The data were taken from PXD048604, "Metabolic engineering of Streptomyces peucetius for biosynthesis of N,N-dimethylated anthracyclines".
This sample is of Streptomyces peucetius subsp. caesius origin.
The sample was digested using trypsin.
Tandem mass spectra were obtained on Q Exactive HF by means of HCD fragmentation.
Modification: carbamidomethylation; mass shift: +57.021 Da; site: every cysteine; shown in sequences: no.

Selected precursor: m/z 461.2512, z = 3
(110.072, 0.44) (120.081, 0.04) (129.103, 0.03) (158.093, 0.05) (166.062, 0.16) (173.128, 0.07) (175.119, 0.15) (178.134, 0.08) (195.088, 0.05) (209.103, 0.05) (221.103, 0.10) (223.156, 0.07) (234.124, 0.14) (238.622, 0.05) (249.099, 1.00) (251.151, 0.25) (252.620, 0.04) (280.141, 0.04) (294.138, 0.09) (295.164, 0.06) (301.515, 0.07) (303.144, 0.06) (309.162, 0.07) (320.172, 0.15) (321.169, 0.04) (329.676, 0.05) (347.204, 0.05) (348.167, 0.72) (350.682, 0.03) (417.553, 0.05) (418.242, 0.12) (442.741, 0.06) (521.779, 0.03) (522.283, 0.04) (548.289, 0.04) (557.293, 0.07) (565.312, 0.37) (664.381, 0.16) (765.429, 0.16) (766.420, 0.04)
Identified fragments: 110.072 -> imm H, 120.081 -> imm F, 158.093 -> y_1-NH3, 175.119 -> y_1, 195.088 -> internal GH, 209.103 -> internal HA, 223.156 -> a_2, 251.151 -> b_2, 309.162 -> b_6²⁺, 347.204 -> y_3, 350.682 -> b_7-H2O²⁺, 418.242 -> y_4, 442.741 -> y_8-H2O²⁺, 521.779 -> y_10-H2O²⁺, 522.283 -> y_10-H2O²⁺ 13C, 548.289 -> y_5-NH3, 557.293 -> y_11-H2O²⁺, 565.312 -> y_5, 664.381 -> y_6, 765.429 -> y_7
Interpretation: LHATGHTVFATAR - 99%
Mods: none
Calculated monoisotopic mass: 1380.7262 Da
Mass error: +4.0 ppm
Explained intensity: 43%
Bond coverage: 7 of 12
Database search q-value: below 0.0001
Measured neutral mass: 1380.732 Da
Stretches of unproven order: L1-H2, A3-H6, T11-A12